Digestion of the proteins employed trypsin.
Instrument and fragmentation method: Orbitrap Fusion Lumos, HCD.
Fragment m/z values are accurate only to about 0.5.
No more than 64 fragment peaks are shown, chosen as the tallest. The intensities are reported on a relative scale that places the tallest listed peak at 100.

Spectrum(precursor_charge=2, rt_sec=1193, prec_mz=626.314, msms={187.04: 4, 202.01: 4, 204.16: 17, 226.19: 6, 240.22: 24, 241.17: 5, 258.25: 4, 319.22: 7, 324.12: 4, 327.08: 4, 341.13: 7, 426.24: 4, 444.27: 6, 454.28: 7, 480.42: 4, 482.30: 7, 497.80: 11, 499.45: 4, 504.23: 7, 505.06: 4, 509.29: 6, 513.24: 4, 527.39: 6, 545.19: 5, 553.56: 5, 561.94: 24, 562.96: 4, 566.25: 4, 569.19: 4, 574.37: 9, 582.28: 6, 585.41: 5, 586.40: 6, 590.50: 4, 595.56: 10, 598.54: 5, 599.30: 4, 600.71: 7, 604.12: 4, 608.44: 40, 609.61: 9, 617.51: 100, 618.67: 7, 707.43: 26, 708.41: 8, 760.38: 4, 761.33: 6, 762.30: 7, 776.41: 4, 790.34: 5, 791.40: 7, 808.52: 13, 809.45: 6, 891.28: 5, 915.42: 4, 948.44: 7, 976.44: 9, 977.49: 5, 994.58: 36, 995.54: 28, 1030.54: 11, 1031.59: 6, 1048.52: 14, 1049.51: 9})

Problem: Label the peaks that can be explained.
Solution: y2 at 204.16; y3 at 319.22; y4 at 482.30; y6 at 707.43; y7 at 808.52; y9 at 994.58; y9 2+ at 497.80; y10 2+ at 561.94; b2 at 258.25; b4 at 444.27; b9 at 1048.52; y7-NH3 at 791.40; y9-H2O at 976.44; b2-H2O at 240.22; b4-H2O at 426.24; b8-H2O at 915.42; b9-H2O at 1030.54; precursor-H2O 2+ at 617.51; y6 isotope at 708.41; y7 isotope at 809.45; y9 isotope at 995.54; b9 isotope at 1049.51

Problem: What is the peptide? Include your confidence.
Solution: EKGETPKYDGK (confidence 0.99)

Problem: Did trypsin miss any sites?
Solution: The chain stayed uncut after K2 and K7, which makes 2.

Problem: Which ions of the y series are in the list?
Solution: y2, y3, y4, y6, y7, y9 and y10.

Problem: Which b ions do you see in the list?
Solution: b2, b4 and b9.